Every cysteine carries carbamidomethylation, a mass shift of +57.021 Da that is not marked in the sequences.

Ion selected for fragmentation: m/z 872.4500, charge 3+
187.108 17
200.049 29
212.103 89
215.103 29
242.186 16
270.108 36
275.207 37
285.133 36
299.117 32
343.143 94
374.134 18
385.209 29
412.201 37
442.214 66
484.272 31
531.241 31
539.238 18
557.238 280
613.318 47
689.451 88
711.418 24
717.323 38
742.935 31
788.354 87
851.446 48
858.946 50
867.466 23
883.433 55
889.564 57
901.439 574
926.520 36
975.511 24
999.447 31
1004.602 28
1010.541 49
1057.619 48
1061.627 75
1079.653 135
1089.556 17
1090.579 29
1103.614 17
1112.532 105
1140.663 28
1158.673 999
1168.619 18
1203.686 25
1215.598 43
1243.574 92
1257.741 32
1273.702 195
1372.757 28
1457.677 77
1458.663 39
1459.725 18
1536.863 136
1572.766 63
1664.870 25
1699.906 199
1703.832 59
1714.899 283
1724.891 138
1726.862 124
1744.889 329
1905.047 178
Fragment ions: int. VS at 187.108, int. PGG at 212.103, int. VD at 215.103, int. LK at 242.186, int. DPG at 270.108, y_2 at 275.207, int. PGGM at 343.143, b_8-H2O++ at 442.214, b_5 at 531.241, int. PGGMVD at 557.238, y_6 at 689.451, b_6 at 717.323, b_7 at 788.354, b_8-H2O at 883.433, y_8 at 889.564, b_8 at 901.439, y_9 at 1004.602, y_10 at 1061.627, b_11 at 1112.532, y_11-H2O at 1140.663, y_11 at 1158.673, b_12 at 1243.574, y_12 at 1273.702, y_13 at 1372.757, b_14 at 1457.677, y_17 at 1714.899
Match: KDTGEWAIPGGMVDPGDTVSITLKK (prob. 99%)
Mods: none; Calculated mass: 2614.3313 Da; Precursor error: -1.2 ppm; Explained intensity: 61%; Bond coverage: 13 of 24; Taxon: Nematostella vectensis; Precursor neutral mass: 2614.328 Da

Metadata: The sample was obtained from Nematostella vectensis. Enzyme used for proteolysis: trypsin. Run on Q Exactive. The peak lists were processed by MaxQuant, which moves fragments of known charge to their 1+ m/z.